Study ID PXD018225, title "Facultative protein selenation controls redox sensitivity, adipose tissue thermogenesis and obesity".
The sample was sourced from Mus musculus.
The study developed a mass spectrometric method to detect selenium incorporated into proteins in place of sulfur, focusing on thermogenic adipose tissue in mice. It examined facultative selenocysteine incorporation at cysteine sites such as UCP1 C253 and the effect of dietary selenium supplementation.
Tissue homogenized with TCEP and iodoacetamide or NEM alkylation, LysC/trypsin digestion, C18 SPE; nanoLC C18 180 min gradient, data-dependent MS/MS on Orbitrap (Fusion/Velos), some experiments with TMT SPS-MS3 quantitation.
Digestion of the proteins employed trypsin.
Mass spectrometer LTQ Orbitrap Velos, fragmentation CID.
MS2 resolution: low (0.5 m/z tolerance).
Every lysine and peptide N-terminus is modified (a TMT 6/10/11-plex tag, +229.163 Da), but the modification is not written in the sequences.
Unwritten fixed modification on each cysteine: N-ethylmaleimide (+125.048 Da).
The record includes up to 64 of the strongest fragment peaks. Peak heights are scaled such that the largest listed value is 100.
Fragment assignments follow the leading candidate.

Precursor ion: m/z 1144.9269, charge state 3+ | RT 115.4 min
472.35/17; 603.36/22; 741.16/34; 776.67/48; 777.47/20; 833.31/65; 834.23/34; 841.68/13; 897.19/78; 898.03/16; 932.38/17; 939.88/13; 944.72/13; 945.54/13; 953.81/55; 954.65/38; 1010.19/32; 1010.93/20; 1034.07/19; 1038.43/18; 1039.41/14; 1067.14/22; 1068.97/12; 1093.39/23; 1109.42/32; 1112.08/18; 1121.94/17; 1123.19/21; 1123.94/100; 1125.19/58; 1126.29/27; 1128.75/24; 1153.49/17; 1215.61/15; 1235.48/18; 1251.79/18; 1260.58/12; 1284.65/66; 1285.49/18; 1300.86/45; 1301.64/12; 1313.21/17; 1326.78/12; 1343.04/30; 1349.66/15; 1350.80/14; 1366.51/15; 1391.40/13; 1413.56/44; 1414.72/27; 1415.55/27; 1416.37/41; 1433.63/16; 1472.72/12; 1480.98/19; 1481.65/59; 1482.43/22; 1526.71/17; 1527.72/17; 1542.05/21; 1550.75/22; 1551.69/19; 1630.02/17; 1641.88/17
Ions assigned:
| m/z | ion |
|---|---|
| 472.35 | y4 |
| 603.36 | y5 |
| 741.16 | b13²⁺ |
| 776.67 | b14²⁺ |
| 833.31 | y7 |
| 834.23 | y7+i |
| 897.19 | b16²⁺ |
| 932.38 | y8 |
| 944.72 | b17-H2O²⁺ or b8 |
| 953.81 | b17²⁺ |
| 1010.19 | b18²⁺ |
| 1038.43 | b19²⁺ |
| 1067.14 | b20²⁺ |
| 1109.42 | y20²⁺ |
| 1128.75 | b10 |
| 1215.61 | b11 |
| 1366.51 | y26²⁺ |
| 1413.56 | y13 |
| 1414.72 | y13+i |
| 1415.55 | b26²⁺ |
| 1480.98 | b27²⁺ or b13 |
| 1526.71 | y14 |
| 1527.72 | y14+i |
Best candidate: LAASEAATAISHQAIQILGGM[Oxidation]GYVTEMPAER with an M+1 precursor
Estimated confidence: tentative
Other contenders: LAASEAATAISHQ[Deamidated]AIQILGGM[Oxidation]GYVTEMPAER (doubtful); LAASEAATAISHQAIQ[Deamidated]ILGGM[Oxidation]GYVTEMPAER (doubtful)
Protein's organism: Mus musculus